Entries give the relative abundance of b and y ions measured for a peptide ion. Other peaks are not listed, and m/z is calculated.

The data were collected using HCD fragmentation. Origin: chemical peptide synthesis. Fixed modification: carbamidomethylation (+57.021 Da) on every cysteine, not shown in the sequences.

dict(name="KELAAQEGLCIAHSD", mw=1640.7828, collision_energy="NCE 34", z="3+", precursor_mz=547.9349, mz=[134.045,221.077,257.155,258.145,271.632,321.184,351.647,358.136,371.229,385.706,408.189,414.217,429.173,442.266,513.303,542.257,607.316,641.362,702.288,770.404,815.372,827.426,872.393,940.510,1001.436,1100.541], intensity=[22,8,7,13,2,10,25,92,22,12,7,5,82,49,74,51,4,43,100,7,14,54,32,11,11,4], annotation=["y1","y2","b5²⁺","b2","y5²⁺","b6²⁺","y6²⁺","y3","b3","b7²⁺","y7²⁺","b8²⁺","y4","b4","b5","y5","b11²⁺","b6","y6","b7","y7","b8","y8","b9","y9","b10"])

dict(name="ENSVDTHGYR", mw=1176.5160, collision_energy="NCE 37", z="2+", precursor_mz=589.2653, mz=[175.119,244.093,317.159,331.125,338.182,374.672,395.204,424.206,467.723,524.744,532.263,633.310,748.337,847.406,934.438,1048.481], intensity=[21,16,11,10,8,11,51,5,8,3,39,72,100,27,40,3], annotation=["y1","b2","y5²⁺","b3","y2","y6²⁺","y3","y7²⁺","y8²⁺","y9²⁺","y4","y5","y6","y7","y8","y9"])

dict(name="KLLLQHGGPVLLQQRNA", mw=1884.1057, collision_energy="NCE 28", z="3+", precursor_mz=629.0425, mz=[242.186,360.199,367.240,424.261,472.787,488.258,519.806,522.322,548.317,578.864,616.316,635.406,645.357,709.387,729.400,765.929,822.471,842.484,879.013,941.553,1038.605,1152.648], intensity=[24,10,14,36,27,49,19,84,9,94,100,44,45,11,100,25,96,68,69,12,11,13], annotation=["b2","y3","b6²⁺","b8²⁺","b9²⁺","y4","y9²⁺","b10²⁺","y10²⁺","b11²⁺","y5","b12²⁺","y12²⁺","y13²⁺","y6","y14²⁺","y15²⁺","y7","y16²⁺","y8","y9","y11"])

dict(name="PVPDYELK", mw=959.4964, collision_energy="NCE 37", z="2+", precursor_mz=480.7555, mz=[147.113,197.128,260.197,382.695,389.239,552.303,667.330,764.383], intensity=[87,77,45,22,15,49,30,100], annotation=["y1","b2","y2","y6²⁺","y3","y4","y5","y6"])

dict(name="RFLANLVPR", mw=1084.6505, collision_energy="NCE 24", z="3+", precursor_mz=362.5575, mz=[136.589,175.119,186.124,242.666,244.653,272.172,304.177,358.216,371.240,417.261,484.324,488.298,598.367,602.341,715.425], intensity=[4,18,1,1,2,100,6,1,32,34,16,29,10,56,28], annotation=["y2²⁺","y1","y3²⁺","y4²⁺","b4²⁺","y2","b2","b6²⁺","y3","b3","y4","b4","y5","b5","b6"])

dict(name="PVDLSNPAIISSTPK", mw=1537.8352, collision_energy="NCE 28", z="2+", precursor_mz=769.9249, mz=[147.113,197.128,244.166,312.155,345.213,425.239,432.245,457.271,512.271,519.277,614.351,626.314,632.361,671.864,721.398,723.367,745.445,794.404,816.483,907.488,913.535,1020.572,1027.578,1107.604,1114.610,1227.694,1342.721,1441.790], intensity=[3,38,28,85,6,33,5,2,25,25,1,22,23,1,1,3,6,4,7,7,100,4,30,1,44,11,40,5], annotation=["y1","b2","y2","b3","y3","b4","y4","y9²⁺","b5","y5","y12²⁺","b6","y6","y13²⁺","y14²⁺","b7","y7","b8","y8","b9","y9","b10","y10","b11","y11","y12","y13","y14"])

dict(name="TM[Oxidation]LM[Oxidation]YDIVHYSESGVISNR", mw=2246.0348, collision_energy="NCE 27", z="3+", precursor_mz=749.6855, mz=[175.119,249.090,362.174,376.194,489.278,509.210,568.759,624.802,645.368,674.336,730.878,732.400,788.392,869.923,943.441,948.474,999.983,1111.538,1248.597], intensity=[5,42,12,5,6,7,12,29,4,13,5,18,13,48,50,36,100,30,16], annotation=["y1","b2","b3","y3","y4","b4","b9²⁺","y11²⁺","y6","y12²⁺","y13²⁺","y7","y14²⁺","y15²⁺","y16²⁺","y9","y17²⁺","y10","y11"])

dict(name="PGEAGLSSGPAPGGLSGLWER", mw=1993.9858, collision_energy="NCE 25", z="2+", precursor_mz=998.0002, mz=[155.081,175.119,284.124,304.162,355.161,412.183,490.241,525.267,603.325,612.299,660.346,699.331,747.378,756.352,856.442,860.462,917.484,920.963,924.442,949.474,974.505,1021.495,1071.558,1142.595,1239.648,1248.622,1296.670,1383.702,1470.734,1505.759,1583.818,1640.839], intensity=[4,18,27,10,25,11,18,46,6,23,12,20,20,17,9,4,7,6,58,11,8,4,100,7,52,8,46,37,56,7,8,11], annotation=["b2","y1","b3","y2","b4","b5","y3","b6","y4","b7","y5","b8","y6","b9","y18²⁺","y7","y8","y19²⁺","b11","y20²⁺","y9","b12","y10","y11","y12","b15","y13","y14","y15","b18","y16","y17"])

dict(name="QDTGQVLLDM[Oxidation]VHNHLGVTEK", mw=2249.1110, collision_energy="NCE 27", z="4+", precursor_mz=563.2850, mz=[147.113,244.093,276.155,345.140,377.203,402.162,465.894,476.271,503.589,517.773,530.221,533.293,535.588,541.284,567.307,574.307,629.289,636.000,640.824,646.377,698.338,742.373,754.880,783.436,811.422,860.956,897.479,1034.538], intensity=[4,4,1,1,6,6,3,1,16,6,19,10,1,25,4,10,27,3,11,2,56,7,100,2,41,11,2,3], annotation=["y1","b2","y2","b3","y3","b4","y12³⁺","y4","y13³⁺","y9²⁺","b5","y5","b14³⁺","y14³⁺","y10²⁺","y15³⁺","b6","y17³⁺","y11²⁺","y6","y12²⁺","b7","y13²⁺","y7","y14²⁺","y15²⁺","y8","y9"])

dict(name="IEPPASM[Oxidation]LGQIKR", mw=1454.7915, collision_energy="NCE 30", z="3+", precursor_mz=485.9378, mz=[175.119,243.134,301.193,303.214,340.187,416.298,431.252,474.768,508.277,510.287,544.357,558.813,601.378,607.340,641.347,671.861,714.462,742.344,948.530,1019.567,1116.619], intensity=[13,23,1,2,1,4,1,5,1,5,3,57,9,100,1,1,3,2,2,2,2], annotation=["y1","b2","y5²⁺","y2","b3","y3","y7²⁺","y8²⁺","b5","y9²⁺","y4","y10²⁺","y5","y11²⁺","b12²⁺","y12²⁺","y6","b7","y8","y9","y10"])

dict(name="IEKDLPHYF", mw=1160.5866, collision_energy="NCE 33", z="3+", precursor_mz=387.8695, mz=[166.086,243.134,243.632,282.134,329.150,338.676,371.229,417.229,460.237,466.208,486.256,563.261,599.340,676.345,791.372,833.452], intensity=[69,18,9,4,50,4,7,3,9,74,45,100,5,10,26,3], annotation=["y1","b2","b4²⁺","y4²⁺","y2","y5²⁺","b3","b7²⁺","y7²⁺","y3","b4","y4","b5","y5","y6","b7"])

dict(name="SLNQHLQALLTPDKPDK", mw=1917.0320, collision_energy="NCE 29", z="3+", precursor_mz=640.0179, mz=[147.113,201.123,262.140,315.166,350.187,359.193,400.711,411.217,443.225,446.735,457.253,487.287,503.277,513.795,549.314,559.819,580.284,602.314,610.343,669.885,693.368,699.367,738.414,800.415,802.444,821.426,859.465,886.471,892.464,913.499,1005.548,1026.583,1097.620,1118.632,1219.679,1338.763], intensity=[19,32,2,3,32,24,17,7,2,22,3,20,17,2,3,8,8,10,12,2,11,100,13,58,4,13,58,6,54,29,41,5,5,11,3,2], annotation=["y1","b2","y2","b3","y6²⁺","y3","y7²⁺","b7²⁺","b4","b8²⁺","y8²⁺","y4","b9²⁺","y9²⁺","y10²⁺","b10²⁺","b5","y5","b11²⁺","y12²⁺","b6","y6","y13²⁺","y7","y14²⁺","b7","y15²⁺","b16²⁺","b8","y8","b9","y9","y10","b10","b11","y12"])

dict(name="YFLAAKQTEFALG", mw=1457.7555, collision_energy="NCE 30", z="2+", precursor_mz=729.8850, mz=[189.123,260.160,311.139,407.229,424.223,462.253,495.260,518.277,526.774,566.297,600.308,635.827,694.392,822.451,893.473,923.499,964.510,1035.547,1052.541,1148.631,1199.609,1270.647], intensity=[77,8,100,4,35,2,16,5,18,11,20,2,5,10,7,8,8,16,46,13,16,37], annotation=["y2","y3","b2","y4","b3","b8²⁺","b4","y10²⁺","b9²⁺","b5","b10²⁺","b11²⁺","b6","b7","y8","b8","y9","y10","b9","y11","b10","b11"])